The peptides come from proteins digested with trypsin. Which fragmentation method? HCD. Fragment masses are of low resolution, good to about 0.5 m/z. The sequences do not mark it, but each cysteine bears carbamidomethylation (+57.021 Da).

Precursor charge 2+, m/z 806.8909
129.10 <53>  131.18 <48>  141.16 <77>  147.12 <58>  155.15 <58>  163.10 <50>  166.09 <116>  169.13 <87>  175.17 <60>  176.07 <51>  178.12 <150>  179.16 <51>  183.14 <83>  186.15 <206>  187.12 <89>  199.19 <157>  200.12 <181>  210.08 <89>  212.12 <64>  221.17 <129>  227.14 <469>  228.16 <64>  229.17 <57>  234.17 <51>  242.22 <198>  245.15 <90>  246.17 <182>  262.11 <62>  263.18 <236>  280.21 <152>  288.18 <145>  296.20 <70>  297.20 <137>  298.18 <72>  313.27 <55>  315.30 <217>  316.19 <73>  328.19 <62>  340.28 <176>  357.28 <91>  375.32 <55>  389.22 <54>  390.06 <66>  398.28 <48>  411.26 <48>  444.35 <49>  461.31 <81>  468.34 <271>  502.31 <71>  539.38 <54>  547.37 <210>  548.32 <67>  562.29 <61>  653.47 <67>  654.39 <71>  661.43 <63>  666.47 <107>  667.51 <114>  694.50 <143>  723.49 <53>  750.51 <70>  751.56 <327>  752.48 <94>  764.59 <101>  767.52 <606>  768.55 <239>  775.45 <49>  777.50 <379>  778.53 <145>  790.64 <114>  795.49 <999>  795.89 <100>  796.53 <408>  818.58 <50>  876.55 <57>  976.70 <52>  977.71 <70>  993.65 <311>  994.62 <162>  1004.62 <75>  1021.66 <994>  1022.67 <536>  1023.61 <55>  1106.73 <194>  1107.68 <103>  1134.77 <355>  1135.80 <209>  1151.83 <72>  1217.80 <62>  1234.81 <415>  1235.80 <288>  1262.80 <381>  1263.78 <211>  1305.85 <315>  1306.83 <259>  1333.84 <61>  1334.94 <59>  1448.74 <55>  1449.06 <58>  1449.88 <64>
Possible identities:
1. RFGGEFTPELQANF (0.99)
Modified residues: none
Share of listed intensity explained: 37%
Cleavages seen: 8 of 13
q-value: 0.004
Measured neutral mass: 1611.767 Da
Fragment annotation: 166.09 (y1), 263.18 (y2-NH3), 280.21 (y2), 461.31 (y4-H2O), 547.37 (b5), 548.32 (b5 iso1), 666.47 (a6), 667.51 (b12^2+), 694.50 (b6), 777.50 (b7-H2O), 795.49 (b7), 818.58 (y7), 1004.62 (b9-NH3), 1021.66 (b9), 1022.67 (b9 iso1), 1106.73 (a10), 1134.77 (b10), 1135.80 (b10 iso1), 1262.80 (b11), 1263.78 (b11 iso1), 1333.84 (b12), 1334.94 (b12 iso1)